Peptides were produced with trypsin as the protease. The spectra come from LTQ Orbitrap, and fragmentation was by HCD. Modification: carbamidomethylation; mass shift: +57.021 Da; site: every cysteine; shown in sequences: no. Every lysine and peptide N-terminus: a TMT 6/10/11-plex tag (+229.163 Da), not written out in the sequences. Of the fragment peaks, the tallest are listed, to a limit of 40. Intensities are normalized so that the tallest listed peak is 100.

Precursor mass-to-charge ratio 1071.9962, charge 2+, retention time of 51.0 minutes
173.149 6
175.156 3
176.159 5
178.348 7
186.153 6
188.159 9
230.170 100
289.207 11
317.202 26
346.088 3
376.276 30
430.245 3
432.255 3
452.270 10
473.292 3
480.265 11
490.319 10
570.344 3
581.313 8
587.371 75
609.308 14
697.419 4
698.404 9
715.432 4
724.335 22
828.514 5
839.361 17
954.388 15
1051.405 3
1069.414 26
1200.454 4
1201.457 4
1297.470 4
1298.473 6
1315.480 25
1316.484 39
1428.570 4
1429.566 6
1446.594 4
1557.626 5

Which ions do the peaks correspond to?
y1 +K 376.276, y2 +N 490.319, y3 +P 587.371, y4 +Q 715.432, y5 +L 828.514, b1 +S 317.202, b2 +Y 480.265, b3 +E 609.308, b4 +D 724.335, b5 +D 839.361, b6 +D 954.388, b7 +D 1069.414, b8 +M 1200.454, b9 +D 1315.480, b10 +L 1428.570, y2-NH3 473.292, y3-NH3 570.344, y4-H2O 697.419, y4-NH3 698.404, b7-H2O 1051.405, b9-H2O 1297.470, a1 289.207, a2 452.270, a3 581.313, int DDD 346.088, whole tag 230.170, b8 isotope 1201.457, b9-H2O isotope 1298.473, b9 isotope 1316.484, b10 isotope 1429.566

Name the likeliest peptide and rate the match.
SYEDDDDMDLQPNK
Conf.: 99%
Close rivals: none found

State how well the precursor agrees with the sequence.
Theoretical m/z 1071.9987; mass error -2.3 ppm.

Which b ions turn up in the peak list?
b1, b2, b3, b4, b5, b6, b7, b8, b9 and b10.

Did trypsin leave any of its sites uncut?
No missed sites.